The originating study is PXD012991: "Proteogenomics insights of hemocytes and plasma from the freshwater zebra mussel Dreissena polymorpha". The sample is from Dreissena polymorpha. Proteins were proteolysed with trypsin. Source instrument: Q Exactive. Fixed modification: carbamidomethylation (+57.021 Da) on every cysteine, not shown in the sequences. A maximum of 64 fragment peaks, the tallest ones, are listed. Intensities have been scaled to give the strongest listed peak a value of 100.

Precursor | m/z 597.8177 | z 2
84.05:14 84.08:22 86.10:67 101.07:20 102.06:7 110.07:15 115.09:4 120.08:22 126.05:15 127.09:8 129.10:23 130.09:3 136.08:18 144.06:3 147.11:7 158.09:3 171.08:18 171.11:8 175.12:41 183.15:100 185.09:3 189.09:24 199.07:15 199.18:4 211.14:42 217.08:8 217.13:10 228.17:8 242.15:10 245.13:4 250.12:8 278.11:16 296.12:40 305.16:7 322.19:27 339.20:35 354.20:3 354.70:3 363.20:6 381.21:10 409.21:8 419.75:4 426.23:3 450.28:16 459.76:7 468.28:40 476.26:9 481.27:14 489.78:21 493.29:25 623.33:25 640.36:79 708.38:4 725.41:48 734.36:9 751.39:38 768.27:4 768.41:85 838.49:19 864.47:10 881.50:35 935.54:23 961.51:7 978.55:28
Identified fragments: 175.12 y1, 322.19 y2, 493.29 y3, 640.36 y4, 768.41 y5, 881.50 y6, 978.55 y7, 489.78 y7 2+, 217.08 b2, 158.09 y1-NH3, 305.16 y2-NH3, 476.26 y3-NH3, 623.33 y4-NH3, 751.39 y5-NH3, 864.47 y6-NH3, 481.27 y7-NH3 2+, 199.07 b2-H2O, 296.12 b3-H2O, 409.21 b4-H2O, 102.06 a1, 189.09 a2, 183.15 int. PL-CO, 185.09 int. SP, 211.14 int. PL, 242.15 int. LQ, 339.20 int. PLQ, 426.23 int. SPLQ, 84.05 imm(E-H2O), 86.10 imm(L/I), 101.07 imm(Q), 120.08 imm(F)
Candidate sequences:
#1 ESPLQFK[Carbamyl]FR - probable
Modified residues: carbamylation on K7
Share of listed intensity explained: 68%
Bonds covered: 7 of 8
Observed mass: 1193.621 Da
Residues the ladder does not order: E1-S2